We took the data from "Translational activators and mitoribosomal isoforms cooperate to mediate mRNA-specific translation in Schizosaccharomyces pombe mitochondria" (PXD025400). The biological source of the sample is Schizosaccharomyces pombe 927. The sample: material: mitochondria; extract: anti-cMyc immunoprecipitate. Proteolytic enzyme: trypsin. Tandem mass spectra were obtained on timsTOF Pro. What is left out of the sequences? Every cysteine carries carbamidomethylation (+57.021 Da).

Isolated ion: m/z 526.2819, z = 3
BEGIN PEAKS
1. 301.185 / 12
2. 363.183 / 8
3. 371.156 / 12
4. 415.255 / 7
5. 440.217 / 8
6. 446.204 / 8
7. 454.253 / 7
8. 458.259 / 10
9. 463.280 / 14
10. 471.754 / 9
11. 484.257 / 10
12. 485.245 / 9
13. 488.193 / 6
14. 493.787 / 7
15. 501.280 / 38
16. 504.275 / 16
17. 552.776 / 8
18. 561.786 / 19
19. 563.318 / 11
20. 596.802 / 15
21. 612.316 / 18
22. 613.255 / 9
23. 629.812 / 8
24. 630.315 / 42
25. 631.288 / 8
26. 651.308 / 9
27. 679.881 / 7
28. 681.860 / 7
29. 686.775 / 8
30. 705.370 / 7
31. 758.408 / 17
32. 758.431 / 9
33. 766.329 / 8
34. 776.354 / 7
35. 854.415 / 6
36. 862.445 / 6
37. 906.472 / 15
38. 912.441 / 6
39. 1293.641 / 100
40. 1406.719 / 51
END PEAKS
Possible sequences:
#1 GLITADTFKEPTQR - 90%
Elemental formula: C69H113N19O23
Calculated monoisotopic mass: 1575.8257 Da
Intensity explained: 51%
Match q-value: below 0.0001
Source protein: Large ribosomal subunit protein eL27A (rpl2701, O14388)
Residues: 94-107
Taxon: Schizosaccharomyces pombe
Peak labels: 501.28 y4+; 630.32 y5+; 758.41 y6+; 596.80 y10++; 1293.64 y11+; 1406.72 y12+; 484.26 y4-NH3+; 612.32 y5-H2O+; 552.78 y9-NH3++